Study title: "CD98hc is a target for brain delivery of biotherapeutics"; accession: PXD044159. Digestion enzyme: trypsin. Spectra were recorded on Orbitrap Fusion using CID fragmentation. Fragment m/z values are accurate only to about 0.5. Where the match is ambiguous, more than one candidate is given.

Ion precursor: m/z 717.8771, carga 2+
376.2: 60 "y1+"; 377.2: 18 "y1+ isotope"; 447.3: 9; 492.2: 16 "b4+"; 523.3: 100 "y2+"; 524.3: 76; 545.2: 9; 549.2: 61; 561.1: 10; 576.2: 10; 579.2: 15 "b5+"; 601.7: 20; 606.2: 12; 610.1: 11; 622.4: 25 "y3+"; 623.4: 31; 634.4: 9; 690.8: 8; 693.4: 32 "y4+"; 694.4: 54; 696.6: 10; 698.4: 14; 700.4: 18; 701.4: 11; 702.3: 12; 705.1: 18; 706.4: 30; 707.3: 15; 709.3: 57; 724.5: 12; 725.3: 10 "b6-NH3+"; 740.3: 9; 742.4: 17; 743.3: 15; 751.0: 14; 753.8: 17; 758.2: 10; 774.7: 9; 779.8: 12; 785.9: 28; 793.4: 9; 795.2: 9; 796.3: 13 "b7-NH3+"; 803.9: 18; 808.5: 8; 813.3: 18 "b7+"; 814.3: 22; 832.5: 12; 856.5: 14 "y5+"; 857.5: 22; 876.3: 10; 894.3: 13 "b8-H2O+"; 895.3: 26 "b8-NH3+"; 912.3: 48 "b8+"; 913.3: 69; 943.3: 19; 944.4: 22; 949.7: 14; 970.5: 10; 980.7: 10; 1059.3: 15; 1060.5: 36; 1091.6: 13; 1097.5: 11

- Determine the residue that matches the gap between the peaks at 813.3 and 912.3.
  That is a gap of 99.0, so it matches valine (V) (residue mass 99.1).

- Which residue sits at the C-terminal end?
  K (lysine).

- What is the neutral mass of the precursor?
  The calculation (m/z − 1.00728) × 2 returns 1433.740 Da.

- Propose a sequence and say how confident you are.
  DTQFSYAVFK(tmt)
Certainty: 99%

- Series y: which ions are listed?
  y1, y2, y3, y4 and y5.